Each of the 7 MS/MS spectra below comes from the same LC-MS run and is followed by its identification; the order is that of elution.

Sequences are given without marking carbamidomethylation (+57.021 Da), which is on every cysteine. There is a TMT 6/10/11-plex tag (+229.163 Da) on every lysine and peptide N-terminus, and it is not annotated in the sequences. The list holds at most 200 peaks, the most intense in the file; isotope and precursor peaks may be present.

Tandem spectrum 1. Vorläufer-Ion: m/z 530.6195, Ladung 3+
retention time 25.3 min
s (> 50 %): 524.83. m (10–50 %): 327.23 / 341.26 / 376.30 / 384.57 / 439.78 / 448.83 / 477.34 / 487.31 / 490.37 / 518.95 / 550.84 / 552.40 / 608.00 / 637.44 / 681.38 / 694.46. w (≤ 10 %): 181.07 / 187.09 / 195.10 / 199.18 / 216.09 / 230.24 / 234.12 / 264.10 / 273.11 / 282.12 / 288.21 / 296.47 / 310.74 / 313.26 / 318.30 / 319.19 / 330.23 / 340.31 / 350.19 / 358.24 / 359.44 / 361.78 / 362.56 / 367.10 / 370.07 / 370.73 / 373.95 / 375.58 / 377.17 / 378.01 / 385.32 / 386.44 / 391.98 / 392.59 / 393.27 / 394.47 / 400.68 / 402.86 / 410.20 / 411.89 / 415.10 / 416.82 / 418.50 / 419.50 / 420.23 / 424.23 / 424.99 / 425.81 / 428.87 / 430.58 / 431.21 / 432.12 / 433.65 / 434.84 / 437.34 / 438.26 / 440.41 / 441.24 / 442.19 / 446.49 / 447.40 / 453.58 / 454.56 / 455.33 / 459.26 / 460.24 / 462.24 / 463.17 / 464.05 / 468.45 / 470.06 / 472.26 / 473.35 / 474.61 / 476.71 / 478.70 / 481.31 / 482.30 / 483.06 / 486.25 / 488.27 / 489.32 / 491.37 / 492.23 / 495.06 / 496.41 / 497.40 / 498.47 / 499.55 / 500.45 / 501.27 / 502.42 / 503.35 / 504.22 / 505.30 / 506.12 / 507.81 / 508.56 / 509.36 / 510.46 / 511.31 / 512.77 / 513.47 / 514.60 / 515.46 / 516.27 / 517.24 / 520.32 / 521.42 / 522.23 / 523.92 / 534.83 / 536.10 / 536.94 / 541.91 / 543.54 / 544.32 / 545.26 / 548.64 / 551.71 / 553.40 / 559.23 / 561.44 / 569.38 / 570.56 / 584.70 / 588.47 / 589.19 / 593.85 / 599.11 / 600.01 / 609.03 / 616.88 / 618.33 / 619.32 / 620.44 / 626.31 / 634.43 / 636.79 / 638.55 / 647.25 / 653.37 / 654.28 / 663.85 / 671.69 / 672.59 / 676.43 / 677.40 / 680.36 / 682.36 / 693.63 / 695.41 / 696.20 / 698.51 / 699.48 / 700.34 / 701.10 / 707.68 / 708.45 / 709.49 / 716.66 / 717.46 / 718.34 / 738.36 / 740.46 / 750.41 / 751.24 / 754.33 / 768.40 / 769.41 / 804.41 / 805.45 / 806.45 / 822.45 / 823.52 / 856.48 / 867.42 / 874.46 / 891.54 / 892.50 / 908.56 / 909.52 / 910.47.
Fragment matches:
mz,ion
341.26,b4 2+
376.30,y1
377.17,y1 iso1
384.57,b5 2+
439.78,b6-H2O 2+
448.83,b6 2+
455.33,y6 2+
473.35,y2-NH3
477.34,b7 2+
487.31,b2
488.27,b2 iso1
490.37,y2
491.37,y2 iso1
524.83,precursor-H2O 3+
544.32,b3
545.26,b3 iso1
550.84,b8 2+
552.40,y8 2+
608.00,b9 2+ or y9-H2O 2+
616.88,y9 2+
637.44,y3
638.55,y3 iso1
681.38,b4
682.36,b4 iso1
694.46,y4
695.41,y4 iso1
768.40,b5
769.41,b5 iso1
822.45,y5
823.52,y5 iso1
909.52,y6
910.47,y6 iso1
Best hit: QEGHSQGFNK (0.99)

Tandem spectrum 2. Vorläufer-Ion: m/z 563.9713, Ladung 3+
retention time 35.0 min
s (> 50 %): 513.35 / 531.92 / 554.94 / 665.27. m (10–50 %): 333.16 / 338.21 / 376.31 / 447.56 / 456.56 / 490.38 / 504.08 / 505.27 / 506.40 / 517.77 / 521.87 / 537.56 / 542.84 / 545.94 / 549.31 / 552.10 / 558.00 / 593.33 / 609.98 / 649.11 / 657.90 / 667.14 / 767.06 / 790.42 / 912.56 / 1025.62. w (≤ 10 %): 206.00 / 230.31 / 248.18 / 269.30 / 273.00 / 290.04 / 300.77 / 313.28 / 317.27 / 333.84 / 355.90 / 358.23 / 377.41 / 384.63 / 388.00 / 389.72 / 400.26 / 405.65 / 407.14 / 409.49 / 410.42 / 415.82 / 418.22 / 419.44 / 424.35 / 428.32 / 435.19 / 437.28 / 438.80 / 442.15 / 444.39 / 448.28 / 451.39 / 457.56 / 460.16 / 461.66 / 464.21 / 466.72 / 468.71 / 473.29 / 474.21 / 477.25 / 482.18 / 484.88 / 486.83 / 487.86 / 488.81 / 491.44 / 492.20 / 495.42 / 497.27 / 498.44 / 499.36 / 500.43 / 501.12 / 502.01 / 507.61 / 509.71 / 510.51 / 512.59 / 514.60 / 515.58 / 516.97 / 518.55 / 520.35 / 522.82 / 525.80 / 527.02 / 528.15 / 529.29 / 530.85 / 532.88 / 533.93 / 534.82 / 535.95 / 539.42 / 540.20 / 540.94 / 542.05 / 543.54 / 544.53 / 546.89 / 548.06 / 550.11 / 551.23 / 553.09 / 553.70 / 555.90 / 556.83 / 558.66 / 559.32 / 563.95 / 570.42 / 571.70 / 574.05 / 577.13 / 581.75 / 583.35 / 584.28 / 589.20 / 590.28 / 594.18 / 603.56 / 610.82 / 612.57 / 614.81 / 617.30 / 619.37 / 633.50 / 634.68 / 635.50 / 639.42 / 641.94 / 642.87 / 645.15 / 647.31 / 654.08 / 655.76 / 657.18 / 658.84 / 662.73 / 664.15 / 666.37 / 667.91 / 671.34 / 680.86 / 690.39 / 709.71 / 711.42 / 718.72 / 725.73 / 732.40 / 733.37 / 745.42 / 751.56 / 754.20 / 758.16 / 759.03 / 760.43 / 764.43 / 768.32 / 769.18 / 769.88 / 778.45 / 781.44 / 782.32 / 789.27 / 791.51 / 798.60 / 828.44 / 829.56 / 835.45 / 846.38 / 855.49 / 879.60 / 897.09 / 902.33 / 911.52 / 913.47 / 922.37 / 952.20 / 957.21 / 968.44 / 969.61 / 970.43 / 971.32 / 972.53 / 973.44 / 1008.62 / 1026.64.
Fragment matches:
mz,ion
333.16,y3 2+
358.23,b1
376.31,y1
377.41,y1 iso1
384.63,b5 2+
389.72,y4 2+
418.22,y5 2+
490.38,y7 2+
505.27,y2
506.40,y2 iso1
513.35,b8 2+
558.00,precursor-H2O 3+
583.35,b3
593.33,b9 2+
649.11,b10-H2O 2+
657.90,b10 2+ or y10-H2O 2+
665.27,y3
666.37,y3 iso1
667.14,y10 2+
711.42,b4
778.45,y4
835.45,y5
855.49,b6
912.56,b7
913.47,b7 iso1
1025.62,b8
1026.64,b8 iso1
Best hit: QPQQGSGLCEK (0.99)

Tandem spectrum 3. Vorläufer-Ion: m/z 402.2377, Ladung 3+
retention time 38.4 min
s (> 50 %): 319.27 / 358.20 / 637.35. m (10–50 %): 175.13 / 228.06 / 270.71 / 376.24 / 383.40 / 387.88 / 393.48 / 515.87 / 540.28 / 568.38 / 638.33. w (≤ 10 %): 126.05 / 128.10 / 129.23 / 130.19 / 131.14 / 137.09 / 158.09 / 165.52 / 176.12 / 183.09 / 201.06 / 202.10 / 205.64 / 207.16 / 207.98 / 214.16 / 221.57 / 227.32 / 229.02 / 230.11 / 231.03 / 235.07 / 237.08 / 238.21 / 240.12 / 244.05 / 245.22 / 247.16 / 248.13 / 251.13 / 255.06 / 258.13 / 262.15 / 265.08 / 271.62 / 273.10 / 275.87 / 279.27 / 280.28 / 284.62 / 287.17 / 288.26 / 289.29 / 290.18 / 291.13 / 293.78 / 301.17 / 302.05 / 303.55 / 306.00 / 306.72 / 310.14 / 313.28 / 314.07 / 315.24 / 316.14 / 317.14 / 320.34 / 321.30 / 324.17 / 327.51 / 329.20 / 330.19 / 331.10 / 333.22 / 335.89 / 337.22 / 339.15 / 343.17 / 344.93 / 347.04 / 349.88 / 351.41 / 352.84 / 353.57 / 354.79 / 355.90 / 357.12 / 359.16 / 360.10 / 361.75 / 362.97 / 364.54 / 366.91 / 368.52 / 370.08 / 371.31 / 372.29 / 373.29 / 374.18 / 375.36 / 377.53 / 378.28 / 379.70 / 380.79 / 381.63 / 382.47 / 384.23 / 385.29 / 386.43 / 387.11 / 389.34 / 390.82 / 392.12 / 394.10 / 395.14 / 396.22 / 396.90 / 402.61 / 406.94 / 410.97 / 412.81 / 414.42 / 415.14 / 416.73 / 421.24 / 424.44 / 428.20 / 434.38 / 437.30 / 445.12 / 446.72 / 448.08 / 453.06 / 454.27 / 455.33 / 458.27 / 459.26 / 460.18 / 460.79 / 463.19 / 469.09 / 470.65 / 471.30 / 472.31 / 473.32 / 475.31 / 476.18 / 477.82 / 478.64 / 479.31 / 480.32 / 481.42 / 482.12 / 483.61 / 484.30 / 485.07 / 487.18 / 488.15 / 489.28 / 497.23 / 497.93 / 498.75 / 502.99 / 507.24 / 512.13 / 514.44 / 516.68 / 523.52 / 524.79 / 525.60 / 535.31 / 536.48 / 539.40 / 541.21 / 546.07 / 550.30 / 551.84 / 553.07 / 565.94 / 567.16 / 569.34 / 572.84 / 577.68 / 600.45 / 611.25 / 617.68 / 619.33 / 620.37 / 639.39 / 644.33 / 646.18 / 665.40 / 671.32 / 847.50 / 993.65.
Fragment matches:
mz,ion
175.13,y1
228.06,b2 2+
270.71,y4 2+
290.18,y2
319.27,y5 2+
333.22,b4 2+
358.20,b1
359.16,b1 iso1
396.22,precursor-H2O 3+
455.33,b2
458.27,b6 2+
515.87,b7 2+
540.28,y4
541.21,y4 iso1
568.38,b3
569.34,b3 iso1
637.35,y5
638.33,y5 iso1
Best hit: QPLPHIDR (0.99)

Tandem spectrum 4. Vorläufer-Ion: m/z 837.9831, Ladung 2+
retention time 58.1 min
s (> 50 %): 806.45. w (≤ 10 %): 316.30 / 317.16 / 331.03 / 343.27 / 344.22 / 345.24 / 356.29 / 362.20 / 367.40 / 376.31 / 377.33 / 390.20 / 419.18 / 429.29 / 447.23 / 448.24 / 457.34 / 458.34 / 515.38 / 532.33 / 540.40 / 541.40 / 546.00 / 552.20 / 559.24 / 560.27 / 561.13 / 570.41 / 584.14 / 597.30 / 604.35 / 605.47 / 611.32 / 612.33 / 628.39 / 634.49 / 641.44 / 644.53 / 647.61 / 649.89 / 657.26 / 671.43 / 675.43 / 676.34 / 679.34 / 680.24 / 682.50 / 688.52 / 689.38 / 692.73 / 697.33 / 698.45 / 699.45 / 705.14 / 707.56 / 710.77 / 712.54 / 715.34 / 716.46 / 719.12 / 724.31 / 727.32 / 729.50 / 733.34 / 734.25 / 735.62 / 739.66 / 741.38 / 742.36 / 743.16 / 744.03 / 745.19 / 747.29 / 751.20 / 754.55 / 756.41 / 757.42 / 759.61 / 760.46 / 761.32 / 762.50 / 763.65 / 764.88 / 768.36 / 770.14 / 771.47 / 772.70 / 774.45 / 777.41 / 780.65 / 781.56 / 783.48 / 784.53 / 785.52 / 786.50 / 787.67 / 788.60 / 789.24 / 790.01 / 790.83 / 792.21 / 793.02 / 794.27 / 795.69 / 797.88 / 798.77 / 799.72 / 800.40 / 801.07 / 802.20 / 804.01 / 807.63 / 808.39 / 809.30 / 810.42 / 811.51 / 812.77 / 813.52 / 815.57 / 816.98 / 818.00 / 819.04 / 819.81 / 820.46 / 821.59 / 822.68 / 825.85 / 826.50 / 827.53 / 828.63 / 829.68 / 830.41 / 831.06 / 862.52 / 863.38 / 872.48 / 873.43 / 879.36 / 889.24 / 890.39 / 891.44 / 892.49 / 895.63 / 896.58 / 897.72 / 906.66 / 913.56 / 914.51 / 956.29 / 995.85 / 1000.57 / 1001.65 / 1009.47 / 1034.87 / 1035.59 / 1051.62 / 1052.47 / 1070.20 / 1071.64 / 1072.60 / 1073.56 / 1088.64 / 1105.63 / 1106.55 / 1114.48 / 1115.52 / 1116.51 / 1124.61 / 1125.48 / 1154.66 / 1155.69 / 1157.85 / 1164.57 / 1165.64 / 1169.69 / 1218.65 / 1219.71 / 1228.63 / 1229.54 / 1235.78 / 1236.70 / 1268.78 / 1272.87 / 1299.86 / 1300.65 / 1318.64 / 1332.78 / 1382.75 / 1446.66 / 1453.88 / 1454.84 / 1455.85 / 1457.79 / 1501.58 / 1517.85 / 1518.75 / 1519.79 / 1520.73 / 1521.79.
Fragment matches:
mz,ion
447.23,y2
448.24,y2 iso1
560.27,y3
561.13,y3 iso1
785.52,y5
Best hit: NLM(ox)ASQPQLAK (0.90)

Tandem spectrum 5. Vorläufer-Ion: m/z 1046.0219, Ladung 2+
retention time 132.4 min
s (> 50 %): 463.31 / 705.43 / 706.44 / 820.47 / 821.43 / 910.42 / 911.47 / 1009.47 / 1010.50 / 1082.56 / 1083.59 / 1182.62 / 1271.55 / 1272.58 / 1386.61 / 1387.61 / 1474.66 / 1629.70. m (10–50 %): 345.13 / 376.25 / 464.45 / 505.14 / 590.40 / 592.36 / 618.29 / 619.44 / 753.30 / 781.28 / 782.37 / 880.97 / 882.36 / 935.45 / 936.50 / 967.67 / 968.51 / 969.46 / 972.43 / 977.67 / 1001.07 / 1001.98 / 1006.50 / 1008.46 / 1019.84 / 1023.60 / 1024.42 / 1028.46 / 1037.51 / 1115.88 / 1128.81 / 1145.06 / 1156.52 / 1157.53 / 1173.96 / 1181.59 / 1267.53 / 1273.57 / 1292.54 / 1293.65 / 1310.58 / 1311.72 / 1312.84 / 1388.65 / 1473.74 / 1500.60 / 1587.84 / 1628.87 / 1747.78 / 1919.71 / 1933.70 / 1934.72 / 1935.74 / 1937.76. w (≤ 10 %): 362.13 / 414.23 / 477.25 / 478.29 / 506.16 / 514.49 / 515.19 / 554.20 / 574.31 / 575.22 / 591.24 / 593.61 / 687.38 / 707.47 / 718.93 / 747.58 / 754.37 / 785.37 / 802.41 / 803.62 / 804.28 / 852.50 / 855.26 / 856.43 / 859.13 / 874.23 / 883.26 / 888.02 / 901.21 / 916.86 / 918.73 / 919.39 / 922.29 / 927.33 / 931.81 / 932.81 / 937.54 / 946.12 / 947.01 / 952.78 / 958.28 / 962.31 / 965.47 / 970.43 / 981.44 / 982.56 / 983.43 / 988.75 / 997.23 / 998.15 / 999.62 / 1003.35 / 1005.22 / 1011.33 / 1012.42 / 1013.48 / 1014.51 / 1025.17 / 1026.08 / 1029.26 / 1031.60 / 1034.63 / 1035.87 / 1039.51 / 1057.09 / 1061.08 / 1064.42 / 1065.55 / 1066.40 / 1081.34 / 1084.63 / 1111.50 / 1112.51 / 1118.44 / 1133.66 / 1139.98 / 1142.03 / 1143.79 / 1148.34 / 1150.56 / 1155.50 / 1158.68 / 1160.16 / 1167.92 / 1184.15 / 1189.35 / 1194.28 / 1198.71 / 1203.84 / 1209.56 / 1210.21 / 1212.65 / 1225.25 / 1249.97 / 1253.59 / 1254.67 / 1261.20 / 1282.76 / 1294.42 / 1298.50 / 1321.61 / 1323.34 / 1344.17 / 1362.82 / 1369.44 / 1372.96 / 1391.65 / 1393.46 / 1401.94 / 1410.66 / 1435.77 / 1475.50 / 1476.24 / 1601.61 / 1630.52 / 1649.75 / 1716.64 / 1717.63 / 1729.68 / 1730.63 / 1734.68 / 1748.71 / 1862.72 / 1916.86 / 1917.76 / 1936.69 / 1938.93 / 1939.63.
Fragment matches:
mz,ion
345.13,b1
376.25,y1
463.31,y2
464.45,y2 iso1
477.25,a2
505.14,b2
574.31,y3-H2O
590.40,a3
592.36,y3
618.29,b3
687.38,y4-H2O
705.43,y4
706.44,y4 iso1
753.30,a4
781.28,b4
802.41,y5-H2O
820.47,y5
882.36,a5
910.42,b5
935.45,y6
936.50,y6 iso1
981.44,a6
1009.47,b6
1010.50,b6 iso1
1082.56,y7
1156.52,b7
1181.59,y8
1253.59,b8-H2O
1271.55,b8
1293.65,y9-NH3
1310.58,y9
1386.61,b9
1473.74,y10
1628.87,b11
Best hit: DCLYEVFDDLESK (0.99)

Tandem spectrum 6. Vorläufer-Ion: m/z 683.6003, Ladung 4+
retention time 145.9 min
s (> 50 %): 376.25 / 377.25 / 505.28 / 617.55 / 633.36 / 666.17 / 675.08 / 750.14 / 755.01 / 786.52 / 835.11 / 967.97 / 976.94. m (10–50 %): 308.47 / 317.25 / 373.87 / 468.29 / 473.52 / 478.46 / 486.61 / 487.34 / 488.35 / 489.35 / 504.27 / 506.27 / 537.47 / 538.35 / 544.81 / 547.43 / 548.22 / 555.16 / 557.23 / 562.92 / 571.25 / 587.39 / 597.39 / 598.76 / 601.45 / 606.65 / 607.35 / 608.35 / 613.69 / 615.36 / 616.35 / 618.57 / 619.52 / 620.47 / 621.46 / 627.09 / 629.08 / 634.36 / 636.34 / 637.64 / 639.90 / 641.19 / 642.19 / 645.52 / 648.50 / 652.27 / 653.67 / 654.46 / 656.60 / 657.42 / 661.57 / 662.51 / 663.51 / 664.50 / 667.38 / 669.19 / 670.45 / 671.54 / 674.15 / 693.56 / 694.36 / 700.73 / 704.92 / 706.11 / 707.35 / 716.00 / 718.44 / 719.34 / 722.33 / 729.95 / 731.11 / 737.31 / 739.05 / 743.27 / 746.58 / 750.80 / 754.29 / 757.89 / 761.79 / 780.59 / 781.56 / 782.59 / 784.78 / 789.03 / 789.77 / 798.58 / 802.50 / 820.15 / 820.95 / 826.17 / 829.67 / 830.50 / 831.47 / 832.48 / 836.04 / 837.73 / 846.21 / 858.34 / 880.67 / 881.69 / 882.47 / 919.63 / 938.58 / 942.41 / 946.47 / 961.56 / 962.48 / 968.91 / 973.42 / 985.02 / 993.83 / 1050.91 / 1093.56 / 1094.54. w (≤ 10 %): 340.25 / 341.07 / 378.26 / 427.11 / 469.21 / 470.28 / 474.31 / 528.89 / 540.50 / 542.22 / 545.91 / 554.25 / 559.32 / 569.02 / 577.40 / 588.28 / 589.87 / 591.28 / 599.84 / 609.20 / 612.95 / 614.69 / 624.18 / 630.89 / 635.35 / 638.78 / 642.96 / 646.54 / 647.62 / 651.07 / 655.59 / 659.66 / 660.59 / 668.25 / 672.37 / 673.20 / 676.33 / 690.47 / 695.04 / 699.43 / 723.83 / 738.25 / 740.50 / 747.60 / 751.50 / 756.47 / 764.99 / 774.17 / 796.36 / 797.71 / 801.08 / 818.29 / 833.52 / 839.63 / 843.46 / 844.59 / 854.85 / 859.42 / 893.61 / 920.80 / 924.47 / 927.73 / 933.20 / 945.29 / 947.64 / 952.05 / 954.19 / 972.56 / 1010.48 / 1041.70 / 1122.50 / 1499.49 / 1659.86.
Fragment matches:
mz,ion
376.25,y1
505.28,y2
506.27,y2 iso1
537.47,y7 2+
559.32,a3
587.39,b3
588.28,b3 iso1
615.36,y3-H2O
617.55,y8 2+
633.36,y3
674.15,y9 2+
693.56,b9 2+
718.44,b4
719.34,b4 iso1
746.58,y4
750.14,b10 2+
820.15,y11 2+
831.47,b5
832.48,b5 iso1
880.67,b12 2+
893.61,y12 2+
946.47,b6
947.64,b6 iso1
972.56,y6
1093.56,b7
Best hit: FPLMLDM(ox)YELCTPELQEK (0.95)

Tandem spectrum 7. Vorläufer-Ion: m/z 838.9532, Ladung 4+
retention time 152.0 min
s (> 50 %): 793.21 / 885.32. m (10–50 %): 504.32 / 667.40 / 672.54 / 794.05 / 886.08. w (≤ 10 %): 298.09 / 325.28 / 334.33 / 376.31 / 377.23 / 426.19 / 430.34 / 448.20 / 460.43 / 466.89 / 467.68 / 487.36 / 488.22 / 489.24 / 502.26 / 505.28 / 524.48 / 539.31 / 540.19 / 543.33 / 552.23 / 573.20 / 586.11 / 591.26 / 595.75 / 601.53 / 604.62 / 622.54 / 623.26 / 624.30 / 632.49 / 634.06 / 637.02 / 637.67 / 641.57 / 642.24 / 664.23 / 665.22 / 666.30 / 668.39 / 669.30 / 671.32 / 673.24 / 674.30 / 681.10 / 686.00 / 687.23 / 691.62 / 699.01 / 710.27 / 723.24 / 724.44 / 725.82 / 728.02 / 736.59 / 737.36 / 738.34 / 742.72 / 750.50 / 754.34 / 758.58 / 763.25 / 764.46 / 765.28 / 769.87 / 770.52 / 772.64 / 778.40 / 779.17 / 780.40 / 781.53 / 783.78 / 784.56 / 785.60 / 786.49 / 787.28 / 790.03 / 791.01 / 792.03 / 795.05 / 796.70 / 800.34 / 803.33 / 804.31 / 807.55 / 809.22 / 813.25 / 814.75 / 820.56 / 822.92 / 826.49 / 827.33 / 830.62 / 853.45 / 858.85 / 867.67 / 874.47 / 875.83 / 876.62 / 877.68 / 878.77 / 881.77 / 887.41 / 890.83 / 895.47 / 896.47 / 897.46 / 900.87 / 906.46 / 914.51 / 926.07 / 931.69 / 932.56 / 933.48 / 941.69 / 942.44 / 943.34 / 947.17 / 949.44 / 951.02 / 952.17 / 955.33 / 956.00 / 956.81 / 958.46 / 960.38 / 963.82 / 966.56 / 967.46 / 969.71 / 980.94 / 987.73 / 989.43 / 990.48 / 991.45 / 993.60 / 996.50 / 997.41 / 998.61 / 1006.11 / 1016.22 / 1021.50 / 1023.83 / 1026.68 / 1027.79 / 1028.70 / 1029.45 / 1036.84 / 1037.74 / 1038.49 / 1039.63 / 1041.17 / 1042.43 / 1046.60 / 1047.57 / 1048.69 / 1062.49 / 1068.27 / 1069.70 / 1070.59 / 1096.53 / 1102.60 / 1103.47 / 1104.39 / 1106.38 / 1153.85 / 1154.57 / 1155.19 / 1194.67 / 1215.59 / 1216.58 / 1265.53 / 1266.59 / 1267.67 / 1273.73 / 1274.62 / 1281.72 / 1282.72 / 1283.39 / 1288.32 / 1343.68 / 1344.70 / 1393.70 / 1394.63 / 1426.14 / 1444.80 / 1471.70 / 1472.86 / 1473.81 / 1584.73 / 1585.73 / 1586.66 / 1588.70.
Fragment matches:
mz,ion
376.31,y1
377.23,y1 iso1
487.36,y2-NH3
504.32,y2
505.28,y2 iso1
641.57,y9 2+
667.40,y3
668.39,y3 iso1
672.54,b4 or b10 2+
736.59,b11 2+
780.40,y4
793.21,b12 2+
885.32,y13 2+
895.47,y5
896.47,b14-H2O 2+
932.56,b6
941.69,y14 2+
955.33,b15 2+
966.56,y6
967.46,y6 iso1
1046.60,b7
1047.57,b7 iso1
1281.72,y9
1282.72,y9 iso1
1584.73,b12
1585.73,b12 iso1
Best hit: TVLELM(ox)NPEAQLPQVYPFAADLYQK (0.99)

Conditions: The origin of the sample is Homo sapiens. The sample: fraction: 18. The digesting enzyme was trypsin. The mass spectrometer used was Orbitrap Fusion Lumos, with CID as the fragmentation method. Fragments were measured at unit resolution, so match them within 0.5 m/z.